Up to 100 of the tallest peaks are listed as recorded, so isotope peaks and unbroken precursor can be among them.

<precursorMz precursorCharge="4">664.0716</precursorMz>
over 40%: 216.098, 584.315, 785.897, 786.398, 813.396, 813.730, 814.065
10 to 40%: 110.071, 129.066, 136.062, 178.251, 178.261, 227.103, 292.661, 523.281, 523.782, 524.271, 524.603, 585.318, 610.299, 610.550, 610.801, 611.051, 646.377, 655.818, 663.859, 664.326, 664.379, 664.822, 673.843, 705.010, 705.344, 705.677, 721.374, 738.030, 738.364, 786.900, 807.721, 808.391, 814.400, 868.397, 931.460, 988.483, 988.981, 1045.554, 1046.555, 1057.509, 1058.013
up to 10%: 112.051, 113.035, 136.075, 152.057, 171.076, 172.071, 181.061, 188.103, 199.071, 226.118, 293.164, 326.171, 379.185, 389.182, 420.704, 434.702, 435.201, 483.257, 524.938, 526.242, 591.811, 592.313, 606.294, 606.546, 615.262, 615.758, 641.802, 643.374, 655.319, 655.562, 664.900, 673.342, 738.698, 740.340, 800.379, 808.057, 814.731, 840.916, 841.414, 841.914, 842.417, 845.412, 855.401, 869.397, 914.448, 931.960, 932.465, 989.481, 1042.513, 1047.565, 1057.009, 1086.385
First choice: TNPEVHNYQPQYHPNIHPSQPR, very strong, 99%
Modifications: none; Formula: C117H169N37O35; Calculated monoisotopic mass: 2652.2582 Da; Explained intensity: 72%; Bond coverage: 11 of 21; Protein's organism: Homo sapiens
Annotated peaks: immonium H at 110.071, immonium Y at 136.075, a2 at 188.103, b2-NH3 at 199.071, b2 at 216.098, internal-QP at 226.118, internal-PE at 227.103, y5²⁺ at 292.661, y5²⁺ M+1 at 293.164, internal-PEV at 326.171, internal-YQP at 389.182, y9²⁺ at 523.281, y9²⁺ M+1 at 523.782, y13³⁺ at 524.271, y13³⁺ M+1 at 524.603, y13³⁺ M+2 at 524.938, internal-PQYH at 526.242, y5 at 584.315, y5 M+1 at 585.318, y10²⁺ at 591.811, y10²⁺ M+1 at 592.313, y20⁴⁺ at 610.299, y20⁴⁺ M+1 at 610.550, y20⁴⁺ M+2 at 610.801, y20⁴⁺ M+3 at 611.051, y11²⁺ at 673.342, y11²⁺ M+1 at 673.843, y17³⁺ at 705.010, y17³⁺ M+1 at 705.344, y17³⁺ M+2 at 705.677, y6 at 721.374, y18³⁺ at 738.030, y18³⁺ M+1 at 738.364, y18³⁺ M+2 at 738.698, internal-PEVHNY at 740.340, y13²⁺ at 785.897, y13²⁺ M+1 at 786.398, y13²⁺ M+2 at 786.900, y20³⁺ at 813.396, y20³⁺ M+1 at 813.730, y20³⁺ M+2 at 814.065, y20³⁺ M+3 at 814.400, y14-H2O²⁺ at 840.916, y14-NH3²⁺ at 841.414, y14-NH3²⁺ M+1 at 841.914, y14-NH3²⁺ M+2 at 842.417, y15²⁺ at 931.460, y15²⁺ M+1 at 931.960, y15²⁺ M+2 at 932.465, y16²⁺ at 988.483, y16²⁺ M+1 at 988.981, y16²⁺ M+2 at 989.481, y9 at 1045.554, y9 M+1 at 1046.555, y9 M+2 at 1047.565, y17²⁺ at 1057.009, y17²⁺ M+1 at 1057.509, y17²⁺ M+2 at 1058.013

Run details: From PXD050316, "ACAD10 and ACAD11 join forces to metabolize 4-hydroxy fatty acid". The origin of the sample is Homo sapiens. Sample conditions: material: cell lysate affinity pull-down; extract: anti-HA pull-down. The proteins underwent trypsin digestion. Fragmentation: HCD; instrument: Orbitrap Fusion Lumos.